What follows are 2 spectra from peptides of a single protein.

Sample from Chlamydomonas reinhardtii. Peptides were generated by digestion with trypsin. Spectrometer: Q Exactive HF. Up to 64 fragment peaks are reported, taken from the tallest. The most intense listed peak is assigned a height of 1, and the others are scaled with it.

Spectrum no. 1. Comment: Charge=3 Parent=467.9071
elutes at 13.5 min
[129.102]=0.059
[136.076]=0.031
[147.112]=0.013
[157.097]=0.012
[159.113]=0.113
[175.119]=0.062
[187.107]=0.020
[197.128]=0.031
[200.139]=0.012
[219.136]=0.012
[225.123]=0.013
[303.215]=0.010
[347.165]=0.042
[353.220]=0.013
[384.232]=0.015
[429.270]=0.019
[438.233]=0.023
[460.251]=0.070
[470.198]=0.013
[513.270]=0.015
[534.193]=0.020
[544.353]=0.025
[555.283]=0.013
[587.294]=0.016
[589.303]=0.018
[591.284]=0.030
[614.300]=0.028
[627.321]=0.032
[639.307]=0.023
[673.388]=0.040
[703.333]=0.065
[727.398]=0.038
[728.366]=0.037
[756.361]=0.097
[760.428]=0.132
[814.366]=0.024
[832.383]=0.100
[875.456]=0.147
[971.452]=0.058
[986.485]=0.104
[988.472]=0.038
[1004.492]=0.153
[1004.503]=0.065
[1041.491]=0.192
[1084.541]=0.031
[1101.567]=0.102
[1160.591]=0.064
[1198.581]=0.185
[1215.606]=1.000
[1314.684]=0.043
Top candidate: SVNLRENELGDR [confident]
Peak annotations: {"a2+": 159.113, "y1+": 175.119, "b2+": 187.107, "y3+": 347.165, "int(NLR)": 384.232, "y4+": 460.251, "y5+": 589.303, "b11++": 614.300, "y6+": 703.333, "y7-H2O+": 814.366, "y7+": 832.383, "y8-NH3+": 971.452, "y8+": 988.472, "y9-NH3+": 1084.541, "y9+": 1101.567, "y10-NH3+": 1198.581, "y10+": 1215.606, "y11+": 1314.684}

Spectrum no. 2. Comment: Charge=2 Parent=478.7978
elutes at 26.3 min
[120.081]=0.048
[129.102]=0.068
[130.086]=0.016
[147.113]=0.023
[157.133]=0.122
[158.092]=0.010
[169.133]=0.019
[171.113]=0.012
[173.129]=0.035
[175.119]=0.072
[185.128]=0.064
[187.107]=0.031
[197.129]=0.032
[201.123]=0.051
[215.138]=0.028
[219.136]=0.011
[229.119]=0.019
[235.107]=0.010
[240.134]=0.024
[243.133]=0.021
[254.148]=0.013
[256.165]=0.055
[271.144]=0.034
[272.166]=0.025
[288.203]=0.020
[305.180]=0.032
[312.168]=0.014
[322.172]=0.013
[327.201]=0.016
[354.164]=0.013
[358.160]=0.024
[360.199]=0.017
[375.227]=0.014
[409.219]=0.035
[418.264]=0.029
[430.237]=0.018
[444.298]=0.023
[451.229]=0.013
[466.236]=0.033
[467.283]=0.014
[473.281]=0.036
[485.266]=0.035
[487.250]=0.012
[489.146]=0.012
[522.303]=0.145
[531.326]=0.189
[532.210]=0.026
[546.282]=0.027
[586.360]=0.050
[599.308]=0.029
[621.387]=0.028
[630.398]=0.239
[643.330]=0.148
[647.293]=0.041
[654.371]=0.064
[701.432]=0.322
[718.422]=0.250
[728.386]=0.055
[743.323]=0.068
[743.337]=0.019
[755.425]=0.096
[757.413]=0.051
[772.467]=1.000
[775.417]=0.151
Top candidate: AIAAVSGVLR [confident]
Peak annotations: {"a2+": 157.133, "y1-NH3+": 158.092, "int(AV)": 171.113, "y1+": 175.119, "b2+": 185.128, "int(VS)": 187.107, "b3+": 256.165, "y2+": 288.203, "b4+": 327.201, "y4+": 444.298, "y5+": 531.326, "y6+": 630.398, "y7+": 701.432, "y8+": 772.467}

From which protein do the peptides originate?
Uncharacterized protein (CHLRE_11g479250v5, A0A2K3D8J9).

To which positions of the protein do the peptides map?
AIAAVSGVLR (159-168), SVNLRENELGDR (411-422).

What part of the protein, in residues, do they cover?
The sequence coverage is 22 of 533 residues, equal to 4%.